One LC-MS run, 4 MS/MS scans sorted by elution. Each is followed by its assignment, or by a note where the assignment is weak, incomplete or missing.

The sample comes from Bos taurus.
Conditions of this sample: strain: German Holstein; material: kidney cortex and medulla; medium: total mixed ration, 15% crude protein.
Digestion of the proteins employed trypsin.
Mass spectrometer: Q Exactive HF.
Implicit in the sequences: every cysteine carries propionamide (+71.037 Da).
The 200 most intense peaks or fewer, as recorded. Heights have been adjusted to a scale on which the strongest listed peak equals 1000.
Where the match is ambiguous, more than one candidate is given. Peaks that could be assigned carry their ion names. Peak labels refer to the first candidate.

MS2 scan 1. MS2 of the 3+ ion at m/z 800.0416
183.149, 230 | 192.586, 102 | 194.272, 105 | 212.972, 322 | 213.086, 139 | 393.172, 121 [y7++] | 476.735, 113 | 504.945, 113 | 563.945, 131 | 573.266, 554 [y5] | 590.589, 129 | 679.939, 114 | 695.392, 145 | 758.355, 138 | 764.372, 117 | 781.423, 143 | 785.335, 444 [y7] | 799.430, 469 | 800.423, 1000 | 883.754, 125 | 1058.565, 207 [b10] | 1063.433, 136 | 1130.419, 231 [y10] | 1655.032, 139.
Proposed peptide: KIPIVSSM(+15.99)ADPLDDDPDPDEGR
Chance of being right: 0.60

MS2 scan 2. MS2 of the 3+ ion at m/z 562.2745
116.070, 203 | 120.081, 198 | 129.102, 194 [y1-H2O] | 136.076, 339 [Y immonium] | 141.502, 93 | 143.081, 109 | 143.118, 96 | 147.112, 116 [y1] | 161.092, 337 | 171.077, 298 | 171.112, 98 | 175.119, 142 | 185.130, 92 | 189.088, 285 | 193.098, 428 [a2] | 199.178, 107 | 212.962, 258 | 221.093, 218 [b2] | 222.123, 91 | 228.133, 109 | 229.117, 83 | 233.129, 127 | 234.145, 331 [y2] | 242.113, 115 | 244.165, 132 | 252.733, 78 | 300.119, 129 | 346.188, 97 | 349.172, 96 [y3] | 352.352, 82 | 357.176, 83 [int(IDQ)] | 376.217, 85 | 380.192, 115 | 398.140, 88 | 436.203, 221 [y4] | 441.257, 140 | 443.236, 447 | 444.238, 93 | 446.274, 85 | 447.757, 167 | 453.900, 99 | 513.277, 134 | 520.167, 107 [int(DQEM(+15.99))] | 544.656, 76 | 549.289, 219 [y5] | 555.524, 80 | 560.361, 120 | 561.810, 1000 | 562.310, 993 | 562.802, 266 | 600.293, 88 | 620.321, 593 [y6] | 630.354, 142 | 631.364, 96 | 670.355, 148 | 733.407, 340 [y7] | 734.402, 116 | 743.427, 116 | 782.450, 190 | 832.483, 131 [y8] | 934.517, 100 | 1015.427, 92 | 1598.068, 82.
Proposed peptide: GYIDQEM(+15.99)VLALSDSK
Chance of being right: 0.99
Mods: oxidation on M7 | Matched intensity: 29% | Organism: Bos taurus | Order not shown by the fragments: G1-Y2, I3-M7

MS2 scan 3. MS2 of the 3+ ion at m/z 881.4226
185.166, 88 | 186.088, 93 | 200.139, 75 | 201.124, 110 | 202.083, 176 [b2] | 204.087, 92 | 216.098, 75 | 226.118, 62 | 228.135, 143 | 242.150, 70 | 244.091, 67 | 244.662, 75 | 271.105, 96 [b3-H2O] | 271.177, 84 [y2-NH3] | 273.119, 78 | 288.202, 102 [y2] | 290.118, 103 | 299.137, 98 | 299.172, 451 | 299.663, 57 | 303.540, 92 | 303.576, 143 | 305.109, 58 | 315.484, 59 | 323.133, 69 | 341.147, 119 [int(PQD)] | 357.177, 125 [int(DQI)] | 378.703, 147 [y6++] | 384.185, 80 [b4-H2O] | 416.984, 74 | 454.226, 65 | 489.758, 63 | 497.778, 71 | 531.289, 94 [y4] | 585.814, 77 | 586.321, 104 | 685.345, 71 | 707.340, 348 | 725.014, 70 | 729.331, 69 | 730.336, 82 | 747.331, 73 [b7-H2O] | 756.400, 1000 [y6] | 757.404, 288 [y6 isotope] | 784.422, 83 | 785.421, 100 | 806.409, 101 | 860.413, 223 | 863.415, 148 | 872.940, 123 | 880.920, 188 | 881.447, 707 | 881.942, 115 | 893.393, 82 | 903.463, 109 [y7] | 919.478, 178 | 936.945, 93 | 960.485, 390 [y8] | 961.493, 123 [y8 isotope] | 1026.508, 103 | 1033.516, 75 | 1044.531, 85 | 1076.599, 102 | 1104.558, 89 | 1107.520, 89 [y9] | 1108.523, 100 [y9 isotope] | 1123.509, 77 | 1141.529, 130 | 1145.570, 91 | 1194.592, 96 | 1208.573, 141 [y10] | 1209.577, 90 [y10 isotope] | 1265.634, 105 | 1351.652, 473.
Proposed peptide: NSSLSEFVQNLSQTM(+15.99)GFPQDQIR
Chance of being right: 0.90
Mods: oxidation on M15 | Matched intensity: 33% | Organism: Bos taurus | Order not shown by the fragments: N1-S2, S3-Q13, P18-Q19, D20-Q21, I22-R23

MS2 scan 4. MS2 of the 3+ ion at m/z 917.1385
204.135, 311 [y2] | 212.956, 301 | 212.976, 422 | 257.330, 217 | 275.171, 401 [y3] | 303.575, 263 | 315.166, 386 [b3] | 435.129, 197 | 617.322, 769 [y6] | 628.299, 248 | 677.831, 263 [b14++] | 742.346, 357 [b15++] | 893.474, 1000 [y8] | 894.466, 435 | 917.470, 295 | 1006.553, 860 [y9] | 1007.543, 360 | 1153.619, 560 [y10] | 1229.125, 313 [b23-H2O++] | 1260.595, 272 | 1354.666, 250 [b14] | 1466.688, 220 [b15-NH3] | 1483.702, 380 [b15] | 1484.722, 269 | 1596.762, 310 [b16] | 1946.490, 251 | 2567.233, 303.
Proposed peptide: VTNVGDGTTHSTALELFLYLNEVAGK
Chance of being right: 0.90
Mods: none | Matched intensity: 62% | Organism: Bos taurus | Order not shown by the fragments: V1-N3, V4-L14, Y19-L20, N21-V23, G25-K26